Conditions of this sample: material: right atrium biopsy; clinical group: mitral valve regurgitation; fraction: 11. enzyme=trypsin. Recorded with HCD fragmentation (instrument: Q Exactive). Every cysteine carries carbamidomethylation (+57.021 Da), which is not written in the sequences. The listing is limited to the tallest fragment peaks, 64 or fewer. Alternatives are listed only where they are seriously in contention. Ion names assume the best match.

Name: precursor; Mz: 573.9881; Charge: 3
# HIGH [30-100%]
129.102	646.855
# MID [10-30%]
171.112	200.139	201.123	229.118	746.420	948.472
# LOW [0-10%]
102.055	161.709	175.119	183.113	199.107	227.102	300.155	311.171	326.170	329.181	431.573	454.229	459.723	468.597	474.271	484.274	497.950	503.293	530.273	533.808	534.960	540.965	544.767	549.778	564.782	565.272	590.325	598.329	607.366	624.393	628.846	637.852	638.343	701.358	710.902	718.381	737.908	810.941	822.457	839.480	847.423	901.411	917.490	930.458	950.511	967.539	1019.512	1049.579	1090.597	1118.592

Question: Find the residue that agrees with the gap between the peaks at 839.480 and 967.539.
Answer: With a residue mass of 128.059, glutamine (Q) matches the gap of 128.059.

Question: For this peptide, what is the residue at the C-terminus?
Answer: Arginine (R)

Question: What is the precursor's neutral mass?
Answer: Neutral mass: 1718.942 Da; formula: (m/z − 1.00728) × 3.

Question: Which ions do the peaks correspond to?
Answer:
175.119: y(1)
624.393: y(5)
839.480: y(7)
967.539: y(8)
484.274: y(8)(2+)
533.808: y(9)(2+)
598.329: y(10)(2+)
646.855: y(11)(2+)
710.902: y(12)(2+)
474.271: y(12)(3+)
746.420: y(13)(2+)
497.950: y(13)(3+)
810.941: y(14)(2+)
540.965: y(14)(3+)
229.118: b(2)
300.155: b(3)
607.366: y(5)-17
822.457: y(7)-17
1049.579: y(9)-17
637.852: y(11)-18(2+)
638.343: y(11)-17(2+)
737.908: y(13)-17(2+)
201.123: a(2)
199.107: int PE-28
200.139: int AK
227.102: int PE
311.171: int EAK-18
326.170: int PEV
329.181: int EAK
454.229: int PEVQ
102.055: E immonium

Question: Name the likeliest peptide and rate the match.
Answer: VEAKPEVQSQPPRVR
Estimated confidence: 99%